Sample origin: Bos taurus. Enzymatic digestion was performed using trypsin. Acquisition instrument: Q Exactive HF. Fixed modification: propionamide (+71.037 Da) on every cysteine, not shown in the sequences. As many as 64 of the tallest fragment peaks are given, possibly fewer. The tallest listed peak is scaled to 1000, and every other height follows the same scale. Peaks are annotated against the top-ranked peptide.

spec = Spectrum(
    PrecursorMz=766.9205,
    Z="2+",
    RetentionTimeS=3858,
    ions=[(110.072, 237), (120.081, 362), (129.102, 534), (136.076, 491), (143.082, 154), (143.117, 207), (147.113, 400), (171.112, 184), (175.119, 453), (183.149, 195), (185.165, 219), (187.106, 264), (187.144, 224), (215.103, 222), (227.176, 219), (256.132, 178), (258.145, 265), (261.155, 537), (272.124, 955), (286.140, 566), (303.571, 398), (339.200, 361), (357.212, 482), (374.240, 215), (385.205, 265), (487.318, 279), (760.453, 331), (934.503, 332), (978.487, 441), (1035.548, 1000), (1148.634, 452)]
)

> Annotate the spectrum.
147.11: y1, 261.16: y2, 374.24: y3, 487.32: y4, 760.45: y7, 934.50: y8, 1035.55: y9, 1148.63: y10, 215.10: b2, 272.12: b3, 385.21: b4, 129.10: y1-H2O, 357.21: y3-NH3, 187.11: a2, 143.12: int. GL-CO, 171.11: int. GL, 227.18: int. LL, 286.14: int. DGL

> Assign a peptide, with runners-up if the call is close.
VDGLLTCSSVLINK [confident]

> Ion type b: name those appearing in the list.
b2, b3 and b4.